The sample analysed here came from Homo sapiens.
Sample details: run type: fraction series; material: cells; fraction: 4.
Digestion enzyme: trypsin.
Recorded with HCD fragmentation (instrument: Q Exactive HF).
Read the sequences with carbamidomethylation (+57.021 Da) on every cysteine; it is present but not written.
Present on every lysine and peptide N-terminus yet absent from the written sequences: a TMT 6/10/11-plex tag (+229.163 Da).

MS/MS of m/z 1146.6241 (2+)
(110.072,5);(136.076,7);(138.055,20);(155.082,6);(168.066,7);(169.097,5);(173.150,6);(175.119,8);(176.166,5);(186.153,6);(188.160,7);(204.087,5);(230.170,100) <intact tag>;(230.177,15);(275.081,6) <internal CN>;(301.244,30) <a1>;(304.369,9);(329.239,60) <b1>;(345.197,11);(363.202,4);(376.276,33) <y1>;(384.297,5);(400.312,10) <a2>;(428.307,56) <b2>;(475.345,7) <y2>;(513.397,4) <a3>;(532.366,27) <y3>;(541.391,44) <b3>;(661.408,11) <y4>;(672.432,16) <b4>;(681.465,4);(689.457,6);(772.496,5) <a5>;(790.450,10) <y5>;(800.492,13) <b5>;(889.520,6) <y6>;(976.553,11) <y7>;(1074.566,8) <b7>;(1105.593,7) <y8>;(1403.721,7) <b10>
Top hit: VVLMQCNIESVEEGVK
Confidence in the match: 0.99
Theoretical neutral mass: 2291.2271 Da
Precursor mass error: +2.9 ppm
Bonds covered: 14 of 15
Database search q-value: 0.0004
Protein: Nuclear receptor-binding protein (NRBP1, Q9UHY1)
Organism: Homo sapiens